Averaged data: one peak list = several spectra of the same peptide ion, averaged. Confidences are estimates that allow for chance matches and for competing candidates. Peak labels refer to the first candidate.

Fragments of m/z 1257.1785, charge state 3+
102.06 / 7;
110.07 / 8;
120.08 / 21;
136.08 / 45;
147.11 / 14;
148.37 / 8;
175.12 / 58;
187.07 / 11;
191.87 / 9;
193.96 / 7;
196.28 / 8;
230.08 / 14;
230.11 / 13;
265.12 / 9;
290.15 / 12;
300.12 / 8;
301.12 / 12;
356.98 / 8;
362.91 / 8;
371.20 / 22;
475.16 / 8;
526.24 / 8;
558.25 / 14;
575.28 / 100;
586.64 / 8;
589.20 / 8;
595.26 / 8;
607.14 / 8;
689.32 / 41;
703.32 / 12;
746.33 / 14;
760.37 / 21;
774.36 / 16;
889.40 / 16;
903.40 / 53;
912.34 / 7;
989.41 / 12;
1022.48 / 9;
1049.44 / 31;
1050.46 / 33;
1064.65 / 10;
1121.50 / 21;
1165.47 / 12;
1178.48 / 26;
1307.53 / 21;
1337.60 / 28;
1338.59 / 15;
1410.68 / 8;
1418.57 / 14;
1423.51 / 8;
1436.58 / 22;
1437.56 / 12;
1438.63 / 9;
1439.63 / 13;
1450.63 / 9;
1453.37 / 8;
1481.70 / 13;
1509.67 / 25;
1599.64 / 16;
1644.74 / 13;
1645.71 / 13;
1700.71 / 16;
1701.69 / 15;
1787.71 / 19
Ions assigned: {"y1 +R": 175.12, "y2 +D": 290.15, "y5 +PST": 575.28, "y6 +N": 689.32, "y7 +A": 760.37, "y8 +E": 889.40, "y9 +C[+57.0215]": 1049.44, "y10 +E": 1178.48, "y11 +E": 1307.53, "y12 +E": 1436.58, "y13 +Y": 1599.64, "y14 +T": 1700.71, "y15 +S": 1787.71, "b3 +RVD": 371.20, "b6 +TC[+57.0215]A": 703.32, "b7 +A": 774.36, "b8 +E": 903.40, "b9 +F": 1050.46, "b10 +A": 1121.50, "b12 +TD": 1337.60, "b13 +T": 1438.63, "b14 +A": 1509.67, "y5-NH3": 558.25, "y12-H2O": 1418.57, "b2-NH3^2+": 120.08, "b14-H2O^2+": 746.33, "a9": 1022.48, "internal TY": 265.12, "internal C[+57.0215]EAN": 475.16, "immonium E": 102.06, "immonium Y": 136.08, "b12 isotope": 1338.59, "y12 isotope": 1437.56, "b13 isotope": 1439.63}
Match: RVDTC[+57.0215]AAEFATDTAYM[+15.9949]YSTYEEEC[+57.0215]EANPSTDR - firm, 99%
Chemical formula: C155H229N41O63S3
Explained intensity: 73%
Cleavages seen: 22 of 31
From protein: Carbamoyl phosphate synthase large chain (carB, P00968)

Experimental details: The sample was prepared from Escherichia coli. Fragment ions were generated by HCD.